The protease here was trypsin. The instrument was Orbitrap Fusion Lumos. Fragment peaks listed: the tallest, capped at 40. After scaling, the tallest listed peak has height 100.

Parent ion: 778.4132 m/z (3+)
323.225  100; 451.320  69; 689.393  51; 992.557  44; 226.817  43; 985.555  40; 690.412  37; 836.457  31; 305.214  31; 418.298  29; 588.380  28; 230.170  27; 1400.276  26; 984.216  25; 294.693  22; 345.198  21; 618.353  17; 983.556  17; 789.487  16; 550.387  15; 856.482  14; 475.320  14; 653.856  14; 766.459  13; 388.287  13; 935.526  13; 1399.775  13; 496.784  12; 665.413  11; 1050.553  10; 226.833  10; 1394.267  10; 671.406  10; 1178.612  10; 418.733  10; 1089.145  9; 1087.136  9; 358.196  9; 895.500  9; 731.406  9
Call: [+304.2071]-AAGNAFVDQYPETDVK[+304.2071] (99%)
Molecular formula: C92[13C]14H163N21[15N]4O33
Precursor error: -0.8 ppm
Explained intensity: 37%
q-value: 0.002
Source protein: ATP synthase subunit alpha (atpA, Q6MGM5)
Location: 441-456
Cleavage: one end was not made by the enzyme
Residues whose order the peaks leave open: A1-N4
Fragment ions:
  451.320 y1
  550.387 y2
  665.413 y3
  766.459 y4
  895.500 y5
  992.557 y6
  496.784 y6++
  618.353 b4
  689.393 b5
  836.457 b6
  935.526 b7
  1050.553 b8
  1178.612 b9
  305.214 whole tag